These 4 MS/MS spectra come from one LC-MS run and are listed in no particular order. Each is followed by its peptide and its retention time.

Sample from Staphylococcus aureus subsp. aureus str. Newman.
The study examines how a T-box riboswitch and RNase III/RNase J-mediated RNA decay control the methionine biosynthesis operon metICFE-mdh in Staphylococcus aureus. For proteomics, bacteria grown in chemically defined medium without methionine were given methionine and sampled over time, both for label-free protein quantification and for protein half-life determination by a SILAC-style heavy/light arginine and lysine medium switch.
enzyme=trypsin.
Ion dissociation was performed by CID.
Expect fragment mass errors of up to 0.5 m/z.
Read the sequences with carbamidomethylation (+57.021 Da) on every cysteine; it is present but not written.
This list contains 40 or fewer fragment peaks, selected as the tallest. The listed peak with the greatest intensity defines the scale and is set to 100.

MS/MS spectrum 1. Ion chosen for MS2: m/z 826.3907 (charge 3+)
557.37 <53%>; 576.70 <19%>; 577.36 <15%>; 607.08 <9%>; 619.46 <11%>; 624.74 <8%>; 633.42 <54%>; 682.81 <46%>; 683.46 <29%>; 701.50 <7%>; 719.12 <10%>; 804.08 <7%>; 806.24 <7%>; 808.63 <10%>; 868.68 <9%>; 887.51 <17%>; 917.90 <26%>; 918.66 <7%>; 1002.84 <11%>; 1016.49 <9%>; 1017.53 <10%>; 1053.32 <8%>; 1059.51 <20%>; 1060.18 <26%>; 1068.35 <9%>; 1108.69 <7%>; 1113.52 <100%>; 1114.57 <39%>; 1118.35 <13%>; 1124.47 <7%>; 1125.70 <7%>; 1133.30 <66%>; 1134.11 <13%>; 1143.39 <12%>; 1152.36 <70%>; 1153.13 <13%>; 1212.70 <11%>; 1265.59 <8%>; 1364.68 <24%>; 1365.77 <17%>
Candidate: (+26)-WFNTNYHYIVPEWDNVEPK
Confidence: 85%
Identified fragments:
- y9, 1113.52
- b8, 1152.36
- y18^2, 1133.30
- b9^2, 633.42
- y9^2, 557.37
- b10^2, 682.81
- y9 isotope, 1114.57
- b10, 1364.68
- y17^2, 1059.51
- b8^2, 576.70
- y7, 887.51
- b10 isotope, 1365.77
- y10, 1212.70
- y16^2, 1002.84
- y10^2, 607.08
- y8, 1016.49
- b9, 1265.59
- b16^2, 1053.32
- b17-H2O^2, 1108.69
- y6, 701.50
RT: 140.6 min

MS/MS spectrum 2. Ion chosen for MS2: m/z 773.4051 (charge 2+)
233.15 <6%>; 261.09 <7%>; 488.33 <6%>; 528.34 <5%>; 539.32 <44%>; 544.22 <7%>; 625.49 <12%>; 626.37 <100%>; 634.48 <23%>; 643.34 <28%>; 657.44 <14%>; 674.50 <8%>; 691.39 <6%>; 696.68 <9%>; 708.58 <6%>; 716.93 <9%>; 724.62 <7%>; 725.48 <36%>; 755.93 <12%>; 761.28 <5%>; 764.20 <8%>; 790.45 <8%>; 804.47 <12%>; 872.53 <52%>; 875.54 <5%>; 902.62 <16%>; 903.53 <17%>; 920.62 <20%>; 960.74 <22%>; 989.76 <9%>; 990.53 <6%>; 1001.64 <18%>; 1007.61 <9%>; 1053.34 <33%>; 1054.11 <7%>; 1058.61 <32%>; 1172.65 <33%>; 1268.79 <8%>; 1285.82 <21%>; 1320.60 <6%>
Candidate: IFLNGEFVSPSEAK(+8)
Confidence: 99%
Identified fragments:
- y6, 626.37
- y8, 872.53
- y5, 539.32
- y7, 725.48
- y11, 1172.65
- y10, 1058.61
- y12^2, 643.34
- y12-H2O^2, 634.48
- y12, 1285.82
- b8, 920.62
- y9, 1001.64
- b8-NH3, 903.53
- b8-H2O, 902.62
- b6-NH3, 657.44
- b7-NH3, 804.47
- y13^2, 716.93
- b9, 1007.61
- y12-NH3, 1268.79
- b6, 674.50
- b2, 261.09
- a2, 233.15
- b12, 1320.60
- b4, 488.33
- b5-NH3, 528.34
RT: 89.1 min

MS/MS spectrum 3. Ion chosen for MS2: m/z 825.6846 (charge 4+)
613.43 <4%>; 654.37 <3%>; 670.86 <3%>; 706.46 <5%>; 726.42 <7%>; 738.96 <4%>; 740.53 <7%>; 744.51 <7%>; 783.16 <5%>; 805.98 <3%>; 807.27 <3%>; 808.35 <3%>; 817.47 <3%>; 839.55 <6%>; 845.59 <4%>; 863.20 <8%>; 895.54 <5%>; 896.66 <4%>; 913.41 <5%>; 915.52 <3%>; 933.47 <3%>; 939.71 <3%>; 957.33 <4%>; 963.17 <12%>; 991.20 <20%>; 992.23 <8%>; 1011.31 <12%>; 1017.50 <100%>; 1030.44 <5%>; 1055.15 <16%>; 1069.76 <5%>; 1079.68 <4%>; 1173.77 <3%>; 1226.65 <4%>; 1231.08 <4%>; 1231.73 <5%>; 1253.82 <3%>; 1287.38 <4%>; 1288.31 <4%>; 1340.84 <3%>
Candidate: HIYAQIIDDNK(+8)GVTLAQASSK(+8)DSDIATTATK(+8)
Confidence: 99%
Identified fragments:
- y29^3, 1017.50
- y20^2, 991.20
- y30^3, 1055.15
- y29-H2O^3, 1011.31
- b6, 726.42
- b7, 839.55
- y10, 1030.44
- b9, 1069.76
- y24^2, 1231.08
- b5, 613.43
- b15^2, 845.59
- y12, 1253.82
- y16^2, 805.98
- y9, 915.52
- y23^2, 1173.77
- y13, 1340.84
RT: 78.2 min

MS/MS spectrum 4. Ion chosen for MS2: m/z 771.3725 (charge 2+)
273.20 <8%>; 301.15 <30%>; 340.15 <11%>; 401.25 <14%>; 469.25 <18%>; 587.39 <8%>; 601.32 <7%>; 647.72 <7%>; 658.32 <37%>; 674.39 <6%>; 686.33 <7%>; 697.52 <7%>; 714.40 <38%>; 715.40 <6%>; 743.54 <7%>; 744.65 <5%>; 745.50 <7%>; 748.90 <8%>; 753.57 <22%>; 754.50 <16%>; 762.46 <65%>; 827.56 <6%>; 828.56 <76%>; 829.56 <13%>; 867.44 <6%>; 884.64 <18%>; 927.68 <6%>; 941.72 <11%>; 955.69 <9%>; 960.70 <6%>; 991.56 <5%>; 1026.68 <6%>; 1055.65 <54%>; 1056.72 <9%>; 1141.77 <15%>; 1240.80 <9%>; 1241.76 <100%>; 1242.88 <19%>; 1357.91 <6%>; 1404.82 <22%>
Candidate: HYWNIGIAADTDR(+10)
Confidence: 99%
Identified fragments:
- y11, 1241.76
- y8, 828.56
- parent-H2O^2, 762.46
- y10, 1055.65
- b5, 714.40
- y6, 658.32
- b2, 301.15
- y12, 1404.82
- b6-H2O or y7-H2O, 753.57
- y11 isotope, 1242.88
- b3-H2O, 469.25
- b7, 884.64
- b10, 1141.77
- y3, 401.25
- y8 isotope, 829.56
- y9, 941.72
- b8, 955.69
- y10 isotope, 1056.72
- a2, 273.20
- y5, 587.39
- b4, 601.32
- b5-NH3, 697.52
- a5, 686.33
- a6, 743.54
- a8, 927.68
- b5 isotope, 715.40
- b7-NH3, 867.44
- b12, 1357.91
- b9, 1026.68
RT: 81.2 min